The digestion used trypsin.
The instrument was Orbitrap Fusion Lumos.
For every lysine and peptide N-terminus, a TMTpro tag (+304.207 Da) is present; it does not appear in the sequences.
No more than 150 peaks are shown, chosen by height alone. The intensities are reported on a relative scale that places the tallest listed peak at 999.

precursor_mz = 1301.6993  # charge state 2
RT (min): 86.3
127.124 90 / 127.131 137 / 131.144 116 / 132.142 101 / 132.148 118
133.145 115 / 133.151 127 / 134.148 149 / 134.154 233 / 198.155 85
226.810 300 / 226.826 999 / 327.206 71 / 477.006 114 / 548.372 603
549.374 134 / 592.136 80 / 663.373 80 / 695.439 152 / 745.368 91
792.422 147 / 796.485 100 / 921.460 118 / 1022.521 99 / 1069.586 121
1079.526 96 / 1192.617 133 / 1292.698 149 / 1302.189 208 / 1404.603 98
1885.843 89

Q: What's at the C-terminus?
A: K (lysine).

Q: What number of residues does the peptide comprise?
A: The peptide has 18 residues.

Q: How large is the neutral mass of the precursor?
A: Neutral mass = 2 × (m/z − 1.00728) = 2601.384 Da.

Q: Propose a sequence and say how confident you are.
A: ATWEETGLVELGSETFPK
Match probability: 0.99

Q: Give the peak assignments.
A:
y(2) 548.372
y(3) 695.439
y(4) 796.485
y(7) 1069.586
b(3) 663.373
b(4) 792.422
b(5) 921.460
b(6) 1022.521
b(7) 1079.526
b(8) 1192.617
parent-H2O++ 1292.698
reporter ion 127.124
reporter ion 127.131
reporter ion 131.144
reporter ion 132.142
reporter ion 132.148
reporter ion 133.145
reporter ion 133.151
reporter ion 134.148
reporter ion 134.154
y(2) 13C 549.374

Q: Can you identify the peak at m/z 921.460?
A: The peak at m/z 921.460 belongs to b(5), i.e. the first 5 residues (ATWEE), charge 1+.